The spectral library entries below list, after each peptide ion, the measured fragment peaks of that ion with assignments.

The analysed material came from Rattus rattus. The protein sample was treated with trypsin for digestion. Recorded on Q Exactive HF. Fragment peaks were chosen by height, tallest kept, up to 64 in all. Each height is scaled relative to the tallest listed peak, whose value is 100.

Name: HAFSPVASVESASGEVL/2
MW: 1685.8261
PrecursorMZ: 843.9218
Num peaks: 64
120.081 24 immonium F
129.102 19
132.101 18 y1+
141.065 14 int. AS-H2O
145.061 41 int. SG
159.077 32 int. AS
159.113 12 int. SV-CO
169.134 15 int. PV-CO
175.119 12
181.108 20 a2+
183.113 16
187.071 66 int. GE
187.108 20 int. SV
197.128 16 int. PV
199.071 22
201.123 15 int. VE-CO
209.103 90 b2+
229.118 37 int. VE
231.171 61 y2+
240.134 16 int. VAS-H2O
246.109 17 int. SAS
256.093 16 int. SGE-H2O
258.146 12 int. VAS
268.166 14 int. PVA
270.109 19
270.633 12
274.103 84 int. SGE
285.119 13
286.140 17 int. GEV
298.140 30 int. SVE-H2O
316.151 17 int. SVE
320.165 15
327.165 12
338.162 38 b3-H2O+
339.130 13
345.140 12 int. ASGE
355.200 13 int. SPVA
355.687 18
356.170 25 b3+
373.174 21 int. SGEV
390.196 84 b8-H2O++
399.201 38 b8++
414.164 16
425.195 38 b4-H2O+
432.175 13
439.730 99 b9-H2O++
443.204 52 b4+
448.737 19 b9++
513.256 28 b10++
547.770 17 b11-H2O++
583.294 18
583.786 12
639.326 48 b6+
710.361 74 b7+
779.384 100 b8-H2O+
797.395 71 b8+
878.456 36 b9-H2O+
896.458 42 b9+
1025.508 48 b10+
1094.523 26 b11-H2O+
1112.543 17 b11+
1165.566 16 b12-H2O+
1183.582 21 b12+
1456.672 19 b15+
How sure: secure

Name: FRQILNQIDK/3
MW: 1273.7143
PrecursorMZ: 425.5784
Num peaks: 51
101.071 20 immonium Q
102.055 15
109.833 7
119.727 6
120.081 86 immonium F
120.466 6
129.067 8
129.102 61 y1-H2O+
130.086 21 y1-NH3+
132.077 15
136.075 13
147.113 37 y1+
154.206 7
157.133 8
192.136 7
196.145 9
197.128 12
214.156 14
216.621 15 b3++
226.082 15
226.118 10
243.109 47 int. NQ
250.653 23
259.166 62
262.139 53 y2+
287.151 37 b2-NH3+
304.177 41 b2+
315.710 10
322.138 8
353.228 14
370.257 11
375.224 22 y3+
395.166 9
404.240 17 a3+
407.230 8
415.209 8 b3-NH3+
432.235 100 b3+
486.256 17 y4-NH3+
487.717 8
517.325 65 a4+
518.321 9
528.300 8
534.673 8
545.319 72 b4+
560.725 8
600.299 12 y5-NH3+
613.209 8
617.323 21 y5+
630.408 11 a5+
658.401 11 b5+
1063.649 8
How sure: secure

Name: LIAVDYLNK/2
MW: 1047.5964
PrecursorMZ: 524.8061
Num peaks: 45
82.236 1
84.082 5 immonium K-NH3
86.097 100 immonium L/I
97.245 4
101.193 2
110.072 2
120.081 3
129.102 10 y1-H2O+
136.076 7 immonium Y
143.118 4 int. AV-CO
147.113 3 y1+
169.133 2
170.184 2
171.113 3 int. AV
172.774 1
173.130 2
175.118 2
185.128 2 int. IA
199.180 37 a2+
212.105 2
226.120 2
227.176 10 b2+
228.134 1 int. LN
244.128 3 y2-NH3+
249.160 3
251.103 6 int. DY-CO
261.155 12 y2+
261.196 2
266.390 2
279.098 3 int. DY
286.140 14 int. AVD
287.212 2
369.404 2
374.241 3 y3+
378.165 2 int. VDY
392.182 3 int. DYL
412.210 2
421.211 3
449.201 4 int. AVDY
463.217 3
537.304 3 y4+
652.327 2 y5+
694.513 2
751.400 2 y6+
822.432 4 y7+
How sure: secure